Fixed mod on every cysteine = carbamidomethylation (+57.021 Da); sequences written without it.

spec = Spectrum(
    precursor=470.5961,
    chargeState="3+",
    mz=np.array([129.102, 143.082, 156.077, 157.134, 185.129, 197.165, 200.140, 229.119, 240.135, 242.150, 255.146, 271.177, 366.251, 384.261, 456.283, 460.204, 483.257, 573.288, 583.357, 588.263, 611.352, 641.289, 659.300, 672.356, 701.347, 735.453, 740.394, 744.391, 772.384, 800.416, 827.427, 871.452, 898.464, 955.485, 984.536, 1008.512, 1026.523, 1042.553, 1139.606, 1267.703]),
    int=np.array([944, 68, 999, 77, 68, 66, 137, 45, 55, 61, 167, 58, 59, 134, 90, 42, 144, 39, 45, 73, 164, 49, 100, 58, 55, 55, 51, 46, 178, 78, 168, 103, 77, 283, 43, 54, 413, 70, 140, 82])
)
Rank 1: AAKIAGASEKDIVH
ID confidence: almost certain
Bonds covered: 12 of 13; Species: Caenorhabditis elegans; Termini: one end was not made by the enzyme
Fragment ions: 156.077: y1 | 255.146: y2 | 483.257: y4 | 611.352: y5 | 740.394: y6 | 827.427: y7 | 898.464: y8 | 955.485: y9 | 1026.523: y10 | 1139.606: y11 | 1267.703: y12 | 143.082: b2 | 271.177: b3 | 384.261: b4 | 583.357: b7 | 1042.553: b11 | 1008.512: y10-H2O | 366.251: b4-H2O | 157.134: int(IA-CO) | 185.129: int(IA) | 200.140: int(AK) | 229.119: int(DI) | 242.150: int(IAG) | 456.283: int(KDIV) | 460.204: int(SEKD)

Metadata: The origin of the sample is Caenorhabditis elegans. Experimental condition: strain: syp-4::ha(ie29); gfp::cosa-1(meIs8); genotype: HA-tagged SYP-4, GFP-tagged COSA-1; material: meiotic nuclei from germline; time: young adult (48 hours after L1); medium: peptone-enriched nematode growth medium with E. coli OP50; treatment: bait: anti-HA antibody (SYP-4::HA); extract: anti-HA immunoprecipitation, in-gel digestion. enzyme=chymotrypsin.